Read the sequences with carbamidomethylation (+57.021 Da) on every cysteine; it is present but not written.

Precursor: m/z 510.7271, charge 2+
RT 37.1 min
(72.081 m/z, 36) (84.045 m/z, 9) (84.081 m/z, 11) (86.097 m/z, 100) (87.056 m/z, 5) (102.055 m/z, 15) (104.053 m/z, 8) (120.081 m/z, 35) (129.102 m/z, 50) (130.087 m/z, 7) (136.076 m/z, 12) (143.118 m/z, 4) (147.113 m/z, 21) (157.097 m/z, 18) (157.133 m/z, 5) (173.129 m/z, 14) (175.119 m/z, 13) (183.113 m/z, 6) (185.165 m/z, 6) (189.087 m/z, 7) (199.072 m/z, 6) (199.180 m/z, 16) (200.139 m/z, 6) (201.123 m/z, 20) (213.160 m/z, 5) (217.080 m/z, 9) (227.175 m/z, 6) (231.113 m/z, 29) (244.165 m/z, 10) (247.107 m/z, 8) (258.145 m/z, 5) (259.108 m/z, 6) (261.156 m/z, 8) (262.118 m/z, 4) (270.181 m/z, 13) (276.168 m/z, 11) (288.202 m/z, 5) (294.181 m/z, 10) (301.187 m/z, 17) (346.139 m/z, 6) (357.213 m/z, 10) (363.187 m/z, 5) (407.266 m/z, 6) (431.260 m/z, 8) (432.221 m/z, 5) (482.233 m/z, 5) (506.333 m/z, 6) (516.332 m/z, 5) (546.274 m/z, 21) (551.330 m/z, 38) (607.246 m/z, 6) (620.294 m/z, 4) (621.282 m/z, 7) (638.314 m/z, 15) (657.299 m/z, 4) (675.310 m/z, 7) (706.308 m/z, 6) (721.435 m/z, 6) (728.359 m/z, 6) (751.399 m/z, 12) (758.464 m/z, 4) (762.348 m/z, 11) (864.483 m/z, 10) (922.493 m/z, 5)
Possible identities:
1. (pyro)-QFSENMGPK, secure
Modified residues: cyclisation to pyroglutamate on the N-terminus
Molecular formula: C44H65N11O15S
Precursor mass error: +1.4 ppm
Cleavages seen: 7 of 8
Annotated peaks:
y1 147.11
y2 244.17
y3 301.19
y4 432.22
y5 546.27
y6 675.31
y7 762.35
b2 259.11
b3 346.14
y1-H2O 129.10
y1-NH3 130.09
y6-H2O 657.30
a1 84.05
a2 231.11
imm. K-NH3 84.08
imm. N 87.06
imm. E 102.06
imm. M 104.05
imm. F 120.08

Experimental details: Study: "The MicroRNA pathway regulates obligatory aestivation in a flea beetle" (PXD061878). The sample was prepared from Psylliodes chrysocephalus. Conditions of this sample: material: whole body, adult females (pool of 4). Protein cleavage by trypsin. Setup: Q Exactive, HCD.